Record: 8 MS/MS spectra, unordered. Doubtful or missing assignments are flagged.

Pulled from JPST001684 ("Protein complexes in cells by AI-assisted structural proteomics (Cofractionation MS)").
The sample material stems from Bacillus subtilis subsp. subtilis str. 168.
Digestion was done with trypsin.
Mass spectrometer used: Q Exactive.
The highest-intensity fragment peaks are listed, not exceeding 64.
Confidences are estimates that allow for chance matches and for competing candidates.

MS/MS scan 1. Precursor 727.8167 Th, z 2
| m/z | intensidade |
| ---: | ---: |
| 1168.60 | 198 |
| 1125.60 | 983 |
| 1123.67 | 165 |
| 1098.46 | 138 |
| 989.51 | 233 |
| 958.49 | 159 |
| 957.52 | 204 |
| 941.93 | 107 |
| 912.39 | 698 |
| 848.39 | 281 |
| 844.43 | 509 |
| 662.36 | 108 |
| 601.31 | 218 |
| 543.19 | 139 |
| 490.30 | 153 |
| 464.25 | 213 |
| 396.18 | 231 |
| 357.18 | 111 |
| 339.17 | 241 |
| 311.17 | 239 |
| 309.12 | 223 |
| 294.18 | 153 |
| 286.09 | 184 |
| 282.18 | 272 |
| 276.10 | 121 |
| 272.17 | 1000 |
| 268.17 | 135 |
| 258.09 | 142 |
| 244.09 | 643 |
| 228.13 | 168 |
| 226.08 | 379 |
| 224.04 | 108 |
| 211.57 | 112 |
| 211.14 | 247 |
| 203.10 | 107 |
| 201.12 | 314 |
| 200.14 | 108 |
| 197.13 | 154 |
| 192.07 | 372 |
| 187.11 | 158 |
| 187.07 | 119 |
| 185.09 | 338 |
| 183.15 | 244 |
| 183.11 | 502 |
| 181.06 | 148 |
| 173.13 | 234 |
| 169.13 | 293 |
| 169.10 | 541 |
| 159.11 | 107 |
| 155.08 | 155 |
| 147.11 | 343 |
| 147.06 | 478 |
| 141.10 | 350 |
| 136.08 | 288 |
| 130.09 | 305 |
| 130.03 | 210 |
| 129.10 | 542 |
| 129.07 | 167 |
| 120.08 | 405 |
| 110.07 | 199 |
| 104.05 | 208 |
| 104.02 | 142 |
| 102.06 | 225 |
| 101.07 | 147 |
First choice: ENLGEPM[Oxidation]ENMFK
Confidence in the match: 50%
Not ruled out: ENLGEPMENM[Oxidation]FK (confidence 40%)
The peaks do not settle the modification site.
Protein's organism: Bacillus subtilis
Observed mass: 1453.619 Da
Annotated peaks (first sequence):
mz,ion
102.06,a1
104.05,imm M
120.08,imm F
129.10,y1-H2O
130.09,y1-NH3
147.11,y1
226.08,b2-H2O
244.09,b2
294.18,y2
339.17,b3-H2O
357.18,b3
396.18,b4-H2O
848.39,y7-CH4SO
912.39,y7
1098.46,y9

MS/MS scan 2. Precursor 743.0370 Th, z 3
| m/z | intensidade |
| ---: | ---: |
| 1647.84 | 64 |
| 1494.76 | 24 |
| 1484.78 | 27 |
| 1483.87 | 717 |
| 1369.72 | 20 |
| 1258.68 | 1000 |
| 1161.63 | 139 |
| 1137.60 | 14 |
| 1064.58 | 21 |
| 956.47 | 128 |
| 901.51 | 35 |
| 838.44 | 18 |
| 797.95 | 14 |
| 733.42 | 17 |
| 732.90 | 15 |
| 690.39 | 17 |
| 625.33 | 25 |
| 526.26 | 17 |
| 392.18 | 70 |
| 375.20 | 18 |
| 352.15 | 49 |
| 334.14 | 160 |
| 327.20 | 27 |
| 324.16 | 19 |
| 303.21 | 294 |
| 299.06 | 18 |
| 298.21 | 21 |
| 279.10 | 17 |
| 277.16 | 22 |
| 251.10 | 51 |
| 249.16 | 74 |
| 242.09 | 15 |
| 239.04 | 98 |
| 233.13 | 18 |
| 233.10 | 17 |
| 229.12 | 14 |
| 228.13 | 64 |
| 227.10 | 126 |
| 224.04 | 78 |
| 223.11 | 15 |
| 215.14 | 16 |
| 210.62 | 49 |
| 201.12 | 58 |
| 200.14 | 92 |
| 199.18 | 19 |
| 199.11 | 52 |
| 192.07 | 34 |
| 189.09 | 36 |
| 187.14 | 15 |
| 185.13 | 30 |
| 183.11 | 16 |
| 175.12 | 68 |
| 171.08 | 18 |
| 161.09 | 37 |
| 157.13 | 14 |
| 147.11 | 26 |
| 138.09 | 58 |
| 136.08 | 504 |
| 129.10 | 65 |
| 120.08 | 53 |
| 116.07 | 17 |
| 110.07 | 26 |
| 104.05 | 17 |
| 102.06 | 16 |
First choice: TSYIDYPEPPYGLEIADKR
Confidence in the match: 99%
Protein's organism: Bacillus subtilis
Observed mass: 2226.089 Da
Annotated peaks:
mz,ion
102.06,imm E
136.08,imm Y
157.13,int. IA-CO
161.09,a2
171.08,b2-H2O
175.12,y1
185.13,int. IA
189.09,b2
199.11,int. PE-CO
201.12,int. ID-CO
223.11,int. SY-CO
227.10,int. PE
229.12,int. ID
249.16,int. YI-CO
251.10,int. SY
277.16,int. YI
279.10,int. DY
303.21,y2
324.16,a3
334.14,b3-H2O
352.15,b3
392.18,int. YID
901.51,y8
1064.58,y9
1161.63,y10
1258.68,y11
1369.72,y12-H2O
1484.78,y13
1647.84,y14

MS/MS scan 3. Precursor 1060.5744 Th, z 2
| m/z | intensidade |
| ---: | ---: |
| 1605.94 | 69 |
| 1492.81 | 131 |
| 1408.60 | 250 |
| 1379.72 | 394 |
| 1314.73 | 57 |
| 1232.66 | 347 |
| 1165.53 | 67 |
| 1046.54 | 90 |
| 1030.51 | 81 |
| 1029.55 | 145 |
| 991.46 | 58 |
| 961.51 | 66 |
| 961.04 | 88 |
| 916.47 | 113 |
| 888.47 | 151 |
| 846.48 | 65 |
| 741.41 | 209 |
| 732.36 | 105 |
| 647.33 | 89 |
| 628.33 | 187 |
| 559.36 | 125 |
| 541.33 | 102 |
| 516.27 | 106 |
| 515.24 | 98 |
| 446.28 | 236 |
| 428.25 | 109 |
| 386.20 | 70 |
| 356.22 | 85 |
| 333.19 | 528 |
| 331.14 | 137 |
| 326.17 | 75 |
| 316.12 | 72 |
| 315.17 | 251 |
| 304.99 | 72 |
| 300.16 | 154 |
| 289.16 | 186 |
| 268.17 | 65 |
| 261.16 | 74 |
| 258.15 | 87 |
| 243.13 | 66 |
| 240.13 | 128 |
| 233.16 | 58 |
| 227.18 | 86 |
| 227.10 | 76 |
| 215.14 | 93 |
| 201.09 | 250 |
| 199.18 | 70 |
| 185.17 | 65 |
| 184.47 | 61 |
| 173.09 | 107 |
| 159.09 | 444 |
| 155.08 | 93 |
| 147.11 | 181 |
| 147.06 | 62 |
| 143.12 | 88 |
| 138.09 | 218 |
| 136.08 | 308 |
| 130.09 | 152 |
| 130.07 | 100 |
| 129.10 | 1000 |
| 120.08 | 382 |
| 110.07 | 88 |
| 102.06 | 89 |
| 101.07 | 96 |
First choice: AEKGELLFGTIDTWLIWK
Confidence in the match: 99%
Protein's organism: Bacillus subtilis
Observed mass: 2119.134 Da
Annotated peaks:
mz,ion
102.06,imm E
120.08,imm F
129.10,y1-H2O
130.09,y1-NH3
147.11,y1
159.09,imm W
173.09,a2
199.18,int. LL-CO
201.09,b2
215.14,int. TI
227.18,int. LL
233.16,int. LF-CO
240.13,int. EK-H2O
243.13,int. EL
258.15,int. EK
261.16,int. LF
315.17,int. EKG
333.19,y2
356.22,int. ELL
386.20,b4
428.25,int. KGEL
446.28,y3
515.24,b5
559.36,y4
628.33,b6
741.41,b7
846.48,y6
888.47,b8
961.51,y7
1046.54,b10
1232.66,y10
1379.72,y11
1492.81,y12
1605.94,y13

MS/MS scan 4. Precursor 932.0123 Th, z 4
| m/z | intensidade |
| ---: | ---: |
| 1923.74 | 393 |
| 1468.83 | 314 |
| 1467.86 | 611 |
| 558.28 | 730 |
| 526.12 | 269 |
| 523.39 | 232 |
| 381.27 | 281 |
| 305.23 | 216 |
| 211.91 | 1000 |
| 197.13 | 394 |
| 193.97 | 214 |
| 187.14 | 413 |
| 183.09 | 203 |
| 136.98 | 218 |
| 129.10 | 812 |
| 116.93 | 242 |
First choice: ITDC[+71.0371]MITKPGGITLTEATAIGVPVILYKPVPGQEK
Confidence in the match: 60%
Observed mass: 3724.020 Da
Annotated peaks:
mz,ion
129.10,y1-H2O
187.14,a2
197.13,b2-H2O
558.28,y5
1467.86,y13

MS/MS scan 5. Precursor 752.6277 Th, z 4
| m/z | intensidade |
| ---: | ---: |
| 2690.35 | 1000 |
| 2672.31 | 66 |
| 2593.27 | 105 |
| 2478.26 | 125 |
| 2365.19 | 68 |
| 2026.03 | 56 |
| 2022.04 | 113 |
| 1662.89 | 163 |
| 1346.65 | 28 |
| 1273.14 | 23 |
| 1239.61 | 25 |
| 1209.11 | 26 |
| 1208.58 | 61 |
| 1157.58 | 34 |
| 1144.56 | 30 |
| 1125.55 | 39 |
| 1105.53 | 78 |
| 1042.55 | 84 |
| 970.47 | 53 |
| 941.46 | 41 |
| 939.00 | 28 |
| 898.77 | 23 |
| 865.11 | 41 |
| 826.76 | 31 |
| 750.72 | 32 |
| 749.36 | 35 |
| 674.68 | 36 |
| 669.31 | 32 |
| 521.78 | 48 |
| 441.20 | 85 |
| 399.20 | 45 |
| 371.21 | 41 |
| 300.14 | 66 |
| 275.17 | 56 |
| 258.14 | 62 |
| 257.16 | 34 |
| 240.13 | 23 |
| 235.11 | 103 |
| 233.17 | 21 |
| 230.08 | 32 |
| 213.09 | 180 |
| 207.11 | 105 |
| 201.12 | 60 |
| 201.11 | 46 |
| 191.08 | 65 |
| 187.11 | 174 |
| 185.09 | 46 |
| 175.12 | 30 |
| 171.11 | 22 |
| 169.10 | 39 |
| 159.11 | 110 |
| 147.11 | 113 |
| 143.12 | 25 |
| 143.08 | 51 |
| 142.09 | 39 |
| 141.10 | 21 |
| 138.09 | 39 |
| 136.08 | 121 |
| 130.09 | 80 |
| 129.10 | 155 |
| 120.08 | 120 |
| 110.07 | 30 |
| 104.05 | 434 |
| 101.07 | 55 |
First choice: VSMPDIDIDFPDTRRDEVIQYVQQK
Confidence in the match: 90%
Protein's organism: Bacillus subtilis
Observed mass: 3006.482 Da
Annotated peaks:
mz,ion
101.07,imm Q
104.05,imm M
120.08,imm F
129.10,y1-H2O
130.09,y1-NH3
136.08,imm Y
138.09,y2++
147.11,y1
159.11,a2
169.10,b2-H2O
185.09,int. PD-CO
187.11,b2
213.09,int. PD
257.16,y2-H2O
258.14,y2-NH3
275.17,y2
300.14,b3-H2O
441.20,int. PDID
669.31,int. PDIDID
674.68,y16+++
750.72,y18+++
826.76,y20+++
865.11,y21+++
1662.89,y13
2022.04,y16
2365.19,y19
2478.26,y20
2593.27,y21
2672.31,y22-H2O
2690.35,y22

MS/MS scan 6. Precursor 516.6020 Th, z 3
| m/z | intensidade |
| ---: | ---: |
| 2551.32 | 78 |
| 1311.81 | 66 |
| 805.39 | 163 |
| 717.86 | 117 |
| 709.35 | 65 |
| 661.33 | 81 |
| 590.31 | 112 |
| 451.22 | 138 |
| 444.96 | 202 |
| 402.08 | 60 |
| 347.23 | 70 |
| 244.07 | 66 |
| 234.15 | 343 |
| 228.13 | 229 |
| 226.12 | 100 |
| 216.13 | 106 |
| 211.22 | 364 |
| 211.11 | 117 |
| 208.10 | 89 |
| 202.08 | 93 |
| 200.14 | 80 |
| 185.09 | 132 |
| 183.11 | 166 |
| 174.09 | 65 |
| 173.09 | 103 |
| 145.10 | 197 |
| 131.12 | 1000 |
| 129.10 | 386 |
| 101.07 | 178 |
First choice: INSNSKVDDVELSK
Confidence in the match: 90%
Protein's organism: Bacillus subtilis
Observed mass: 1546.784 Da
Annotated peaks:
mz,ion
129.10,y1-H2O
200.14,a2
211.11,b2-NH3
216.13,y2-H2O
228.13,b2
234.15,y2
347.23,y3
709.35,y13-NH3++
717.86,y13++
805.39,y7

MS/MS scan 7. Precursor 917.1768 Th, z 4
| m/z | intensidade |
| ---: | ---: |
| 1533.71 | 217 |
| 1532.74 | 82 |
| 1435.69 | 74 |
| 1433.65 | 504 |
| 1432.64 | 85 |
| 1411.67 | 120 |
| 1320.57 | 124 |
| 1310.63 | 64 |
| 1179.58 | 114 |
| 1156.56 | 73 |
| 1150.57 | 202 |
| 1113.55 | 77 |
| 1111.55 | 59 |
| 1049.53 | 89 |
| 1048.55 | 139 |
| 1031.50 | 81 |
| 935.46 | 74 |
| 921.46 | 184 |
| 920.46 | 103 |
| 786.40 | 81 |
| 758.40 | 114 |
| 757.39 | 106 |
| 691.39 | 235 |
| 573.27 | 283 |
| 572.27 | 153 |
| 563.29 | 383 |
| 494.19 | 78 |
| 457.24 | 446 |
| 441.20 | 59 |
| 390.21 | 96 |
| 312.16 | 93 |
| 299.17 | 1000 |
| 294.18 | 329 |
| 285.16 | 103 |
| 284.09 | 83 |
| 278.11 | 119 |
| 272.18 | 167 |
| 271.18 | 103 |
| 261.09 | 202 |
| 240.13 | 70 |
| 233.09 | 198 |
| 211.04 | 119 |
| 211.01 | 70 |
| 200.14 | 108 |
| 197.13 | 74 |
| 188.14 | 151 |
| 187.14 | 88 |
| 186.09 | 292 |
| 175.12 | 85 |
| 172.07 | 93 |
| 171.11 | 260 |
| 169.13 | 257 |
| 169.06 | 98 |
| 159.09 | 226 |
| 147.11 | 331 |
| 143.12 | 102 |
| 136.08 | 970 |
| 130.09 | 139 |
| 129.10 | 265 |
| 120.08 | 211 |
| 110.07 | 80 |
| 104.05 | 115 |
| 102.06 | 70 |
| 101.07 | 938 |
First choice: YNGNLLIHGC[+71.0371]IPVDENGNMETMMIEDKPYAGR
Confidence in the match: 90%
Protein's organism: Bacillus subtilis
Observed mass: 3664.678 Da
Annotated peaks:
mz,ion
102.06,imm E
104.05,imm M
110.07,imm H
136.08,imm Y
175.12,y1
261.09,b2-NH3
278.11,b2
285.16,int. GNL
312.16,int. PVD
441.20,int. PVDE
563.29,y5
691.39,y6
935.46,y8
1031.50,y9-NH3
1048.55,y9
1156.56,b10
1179.58,y10
1310.63,y11
1411.67,y12

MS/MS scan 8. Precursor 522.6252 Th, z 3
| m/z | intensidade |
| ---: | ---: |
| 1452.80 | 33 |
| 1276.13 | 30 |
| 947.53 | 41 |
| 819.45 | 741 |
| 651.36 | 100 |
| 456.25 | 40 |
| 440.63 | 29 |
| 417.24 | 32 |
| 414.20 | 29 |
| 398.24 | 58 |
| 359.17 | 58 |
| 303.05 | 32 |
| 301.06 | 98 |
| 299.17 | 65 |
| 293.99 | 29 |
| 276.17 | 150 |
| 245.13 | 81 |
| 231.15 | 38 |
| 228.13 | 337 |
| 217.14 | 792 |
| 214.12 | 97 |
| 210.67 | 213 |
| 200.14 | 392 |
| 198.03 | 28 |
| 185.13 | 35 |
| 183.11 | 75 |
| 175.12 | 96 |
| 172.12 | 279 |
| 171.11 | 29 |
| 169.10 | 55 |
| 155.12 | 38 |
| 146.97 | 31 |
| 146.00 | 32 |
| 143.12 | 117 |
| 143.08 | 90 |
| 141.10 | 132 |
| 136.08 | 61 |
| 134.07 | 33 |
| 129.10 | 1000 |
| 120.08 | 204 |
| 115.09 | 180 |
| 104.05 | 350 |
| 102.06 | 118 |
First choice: MLNIFKPAPHIER
Confidence in the match: 99%
Protein's organism: Bacillus subtilis
Observed mass: 1564.854 Da
Annotated peaks:
mz,ion
102.06,imm E
104.05,imm M
120.08,imm F
175.12,y1
217.14,a2
245.13,b2
359.17,b3
417.24,y3
651.36,y5
819.45,y7
947.53,y8